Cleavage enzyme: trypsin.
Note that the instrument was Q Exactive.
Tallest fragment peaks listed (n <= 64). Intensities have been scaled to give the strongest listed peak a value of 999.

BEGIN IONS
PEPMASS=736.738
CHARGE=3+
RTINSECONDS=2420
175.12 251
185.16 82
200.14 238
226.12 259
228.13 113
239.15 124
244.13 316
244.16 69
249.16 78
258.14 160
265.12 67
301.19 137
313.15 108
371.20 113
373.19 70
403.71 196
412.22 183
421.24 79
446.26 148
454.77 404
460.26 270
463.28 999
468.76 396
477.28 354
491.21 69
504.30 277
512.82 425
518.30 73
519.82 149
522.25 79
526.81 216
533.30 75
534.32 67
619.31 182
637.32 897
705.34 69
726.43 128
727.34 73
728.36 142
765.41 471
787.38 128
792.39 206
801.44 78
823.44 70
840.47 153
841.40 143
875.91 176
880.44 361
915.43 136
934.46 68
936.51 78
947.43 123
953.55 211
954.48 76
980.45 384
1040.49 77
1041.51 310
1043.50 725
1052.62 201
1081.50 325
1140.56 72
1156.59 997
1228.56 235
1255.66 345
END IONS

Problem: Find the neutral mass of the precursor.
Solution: Subtract 1.00728 from the m/z and multiply the result by 3: 2207.192 Da.

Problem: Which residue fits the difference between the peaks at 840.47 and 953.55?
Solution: Observed difference: 113.08. Matching residue: leucine or isoleucine (L/I). Residue mass: 113.08.

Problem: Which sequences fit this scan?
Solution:
#1 VRDKLNNLVLYDKPTYEK: 99%

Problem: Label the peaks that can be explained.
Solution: 200.14 [internal LN-CO]; 228.13 [internal LN]; 239.15 [b2-NH3+]; 244.13 [internal DK]; 258.14 [y2-H2O+]; 265.12 [internal TY]; 371.20 [b3+]; 412.22 [b7-NH3++]; 468.76 [b8-NH3++]; 477.28 [b8++]; 491.21 [internal PTYE]; 518.30 [b9-NH3++]; 522.25 [y8++]; 526.81 [b9++]; 619.31 [y5-H2O+]; 637.32 [y5+]; 726.43 [b6+]; 765.41 [y6+]; 823.44 [b7-NH3+]; 840.47 [b7+]; 880.44 [y7+]; 936.51 [b8-NH3+]; 953.55 [b8+]; 1043.50 [y8+]; 1052.62 [b9+]; 1156.59 [y9+]; 1255.66 [y10+]